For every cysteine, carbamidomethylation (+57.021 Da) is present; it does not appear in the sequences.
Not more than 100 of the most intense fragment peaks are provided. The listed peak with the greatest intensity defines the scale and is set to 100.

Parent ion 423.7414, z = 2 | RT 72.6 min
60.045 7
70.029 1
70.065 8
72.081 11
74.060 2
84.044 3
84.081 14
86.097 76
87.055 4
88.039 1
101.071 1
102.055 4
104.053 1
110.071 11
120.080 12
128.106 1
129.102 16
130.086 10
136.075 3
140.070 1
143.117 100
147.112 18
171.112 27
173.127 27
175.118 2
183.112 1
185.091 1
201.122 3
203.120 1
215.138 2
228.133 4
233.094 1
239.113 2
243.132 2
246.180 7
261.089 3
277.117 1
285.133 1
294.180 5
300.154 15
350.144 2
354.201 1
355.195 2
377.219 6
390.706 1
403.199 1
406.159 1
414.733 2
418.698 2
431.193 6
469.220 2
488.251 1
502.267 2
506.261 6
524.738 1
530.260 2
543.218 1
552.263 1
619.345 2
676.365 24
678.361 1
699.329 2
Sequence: GLGLEMVK 99%
Chemical formula: C37H67N9O11S; Mass error: +0.2 ppm; Intensity explained: 75%; Bond coverage: 6 of 7
Peak labels: 72.081 imm V | 84.044 imm E-H2O | 84.081 imm K-NH3 | 86.097 imm L/I | 102.055 imm E | 104.053 imm M | 129.102 y1-H2O | 130.086 y1-NH3 | 143.117 a2 | 147.112 y1 | 171.112 b2 | 215.138 internal LE-CO | 228.133 b3 | 233.094 internal EM-CO | 243.132 internal LE | 246.180 y2 | 261.089 internal EM | 300.154 internal GLE | 377.219 y3 | 414.733 p-H2O²⁺ | 431.193 internal GLEM | 488.251 y4-H2O | 506.261 y4 | 619.345 y5 | 676.365 y6

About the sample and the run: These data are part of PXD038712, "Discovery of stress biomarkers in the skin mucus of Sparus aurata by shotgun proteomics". The sample material stems from Sparus aurata. The protease used was trypsin. Run on Q Exactive.